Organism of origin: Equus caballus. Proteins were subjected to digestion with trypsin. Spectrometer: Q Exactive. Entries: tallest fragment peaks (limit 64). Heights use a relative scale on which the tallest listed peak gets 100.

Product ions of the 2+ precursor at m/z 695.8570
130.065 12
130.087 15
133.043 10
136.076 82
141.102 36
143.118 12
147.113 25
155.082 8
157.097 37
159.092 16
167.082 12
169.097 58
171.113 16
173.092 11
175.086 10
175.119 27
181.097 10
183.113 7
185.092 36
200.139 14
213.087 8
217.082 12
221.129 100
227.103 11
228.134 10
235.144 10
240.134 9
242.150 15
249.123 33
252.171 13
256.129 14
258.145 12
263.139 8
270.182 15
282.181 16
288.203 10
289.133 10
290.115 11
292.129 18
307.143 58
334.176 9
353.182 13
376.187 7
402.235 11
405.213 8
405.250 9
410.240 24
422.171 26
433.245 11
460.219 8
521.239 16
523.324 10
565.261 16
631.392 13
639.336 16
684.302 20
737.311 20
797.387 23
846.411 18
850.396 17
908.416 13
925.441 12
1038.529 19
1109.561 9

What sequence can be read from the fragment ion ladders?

The neutral mass calculated from the precursor m/z 695.8570 and charge 2+ is 1389.699 Da.

Beginning at water plus a proton (19.018), read the y ions from the C-terminus:
y1 147.113: +128.095 = K
y2 307.143: +160.030 = C(+57.02)
y3 422.171: +115.028 = D
y4 521.239: +99.068 = V
y5 684.302: +163.063 = Y
y6 797.387: +113.085 = L/I
y7 925.441: +128.054 = Q
y8 1038.529: +113.088 = L/I
y9 1109.561: +71.032 = A
Whole peptide (MH+) minus the last y ion: 281.15 = unidentified residues

b ions, from the N-terminus, starting at a proton (1.007):
b2 185.092: +184.085 = a gap, perhaps P + S
b4 353.182: +168.090 = a gap, perhaps A + P

The complement of y 1109.561 lies 97.06 from b 185.092: P

Together the steps give [184.085 Da]PALQLYVDC(cam)K, with each open stretch written as its mass. L is written for L/I.

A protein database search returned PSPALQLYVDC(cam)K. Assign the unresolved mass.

PS weighs 184.085, for the gap of 184.085.
Total: 1389.696 Da calculated, 1389.699 Da from the precursor.

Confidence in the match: firm, 99%
Identified fragments: 130.09 (y1-NH3) | 133.04 (imm C(cam)) | 136.08 (imm Y) | 147.11 (y1) | 157.10 (a2) | 167.08 (b2-H2O) | 185.09 (b2) | 256.13 (int(SPA)) | 282.18 (int(PAL)) | 289.13 (y2-H2O) | 290.12 (y2-NH3) | 307.14 (y2) | 353.18 (b4) | 405.21 (int(QLY)) | 410.24 (int(PALQ)) | 422.17 (y3) | 521.24 (y4) | 523.32 (int(PALQL)) | 684.30 (y5) | 797.39 (y6) | 908.42 (y7-NH3) | 925.44 (y7) | 1038.53 (y8) | 1109.56 (y9)